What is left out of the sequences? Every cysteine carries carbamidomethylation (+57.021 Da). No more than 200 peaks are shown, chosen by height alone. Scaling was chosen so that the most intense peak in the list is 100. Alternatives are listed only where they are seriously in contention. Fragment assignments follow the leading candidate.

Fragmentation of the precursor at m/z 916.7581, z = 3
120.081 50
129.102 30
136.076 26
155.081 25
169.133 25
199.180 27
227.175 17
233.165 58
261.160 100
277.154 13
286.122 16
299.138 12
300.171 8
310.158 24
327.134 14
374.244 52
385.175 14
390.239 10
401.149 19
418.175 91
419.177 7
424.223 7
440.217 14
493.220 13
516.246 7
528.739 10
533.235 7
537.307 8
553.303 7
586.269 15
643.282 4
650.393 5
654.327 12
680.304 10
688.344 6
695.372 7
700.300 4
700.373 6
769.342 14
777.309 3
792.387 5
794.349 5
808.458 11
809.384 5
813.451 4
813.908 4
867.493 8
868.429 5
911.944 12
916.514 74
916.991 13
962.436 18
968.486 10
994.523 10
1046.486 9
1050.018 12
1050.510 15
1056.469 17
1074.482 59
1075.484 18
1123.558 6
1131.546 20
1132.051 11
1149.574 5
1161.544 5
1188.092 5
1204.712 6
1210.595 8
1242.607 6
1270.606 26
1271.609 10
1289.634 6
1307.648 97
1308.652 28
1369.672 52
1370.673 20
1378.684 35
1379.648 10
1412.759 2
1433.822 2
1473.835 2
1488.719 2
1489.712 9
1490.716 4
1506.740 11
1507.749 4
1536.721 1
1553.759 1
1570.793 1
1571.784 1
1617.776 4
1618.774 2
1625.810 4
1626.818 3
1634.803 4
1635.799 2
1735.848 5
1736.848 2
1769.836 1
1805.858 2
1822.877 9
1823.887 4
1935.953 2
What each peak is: 418.18: y(4); 586.27: y(6) +PA; 643.28: y(7) +G; 700.30: y(8) +G; 769.34: b(5); 385.18: b(5)²⁺; 1074.48: b(8) +FSA; 1270.61: b(10) +PV; 1369.67: b(11) +V; 1553.76: b(13) +PS; 401.15: y(4)-NH3; 493.22: b(7)-H2O²⁺; 1056.47: b(8)-H2O; 528.74: b(8)-H2O²⁺; 1536.72: b(13)-NH3; 1769.84: b(15)-H2O; 1046.49: a(8); 1242.61: a(10); 286.12: PGM internal; 533.24: PSSFN internal; 680.30: PSSFNF internal; 120.08: imm. F; 136.08: imm. Y; 419.18: y(4) iso1; 1075.48: b(8) iso1; 1271.61: b(10) iso1; 1370.67: b(11) iso1
Match: HGGYK[+226.0776]FSAPVVPSSFNFGGPAPGMN (prob. 40%)
Precursor neutral mass: 2747.252 Da

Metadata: The specimen is from Homo sapiens. The study asks how cells balance plasma membrane budding and late endosome fusion in extracellular vesicle release, following up a CRISPRa screen that identified MARCKSL1 as a regulator of CD63 surface display. These runs are gel bands from TurboID proximity biotinylation pull-downs used to find MARCKSL1 interaction partners in human cells. Enzyme: trypsin. Fragmented using HCD.